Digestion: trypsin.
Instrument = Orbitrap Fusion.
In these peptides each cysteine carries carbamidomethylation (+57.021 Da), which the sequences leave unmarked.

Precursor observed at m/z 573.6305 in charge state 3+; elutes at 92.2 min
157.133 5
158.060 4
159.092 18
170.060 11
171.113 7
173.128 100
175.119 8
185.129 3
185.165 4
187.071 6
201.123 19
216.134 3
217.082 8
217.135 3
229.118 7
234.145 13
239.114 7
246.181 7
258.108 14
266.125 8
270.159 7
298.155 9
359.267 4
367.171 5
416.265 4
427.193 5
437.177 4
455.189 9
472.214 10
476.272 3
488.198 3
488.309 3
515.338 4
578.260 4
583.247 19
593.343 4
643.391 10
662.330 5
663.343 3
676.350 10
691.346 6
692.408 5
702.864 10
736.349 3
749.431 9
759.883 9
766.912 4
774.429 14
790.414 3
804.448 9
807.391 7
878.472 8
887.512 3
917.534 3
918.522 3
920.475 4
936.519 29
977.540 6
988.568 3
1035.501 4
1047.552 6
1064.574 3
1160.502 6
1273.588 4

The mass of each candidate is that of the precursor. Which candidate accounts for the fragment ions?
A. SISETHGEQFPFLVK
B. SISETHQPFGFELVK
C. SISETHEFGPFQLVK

Candidate B. The b and y ions that match come to 5 for A, 7 for B and 5 for C.

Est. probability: 0.99
Ions assigned: a_2 at 173.128, b_2 at 201.123, y_2 at 246.181, y_3 at 359.267, int. THQ at 367.171, int. SETH at 455.189, y_4 at 488.309, int. PFGFE at 578.260, int. PFGFEL at 691.346, y_13++ at 759.883, y_8 at 936.519, y_9-NH3 at 1047.552, y_9 at 1064.574
Looks chimeric with: WKTDEAAIKAELESK (3+), giving y_2 at 234.145, y_4 at 476.272, y_6 at 676.350, y_7 at 804.448, y_8 at 917.534, y_9 at 988.568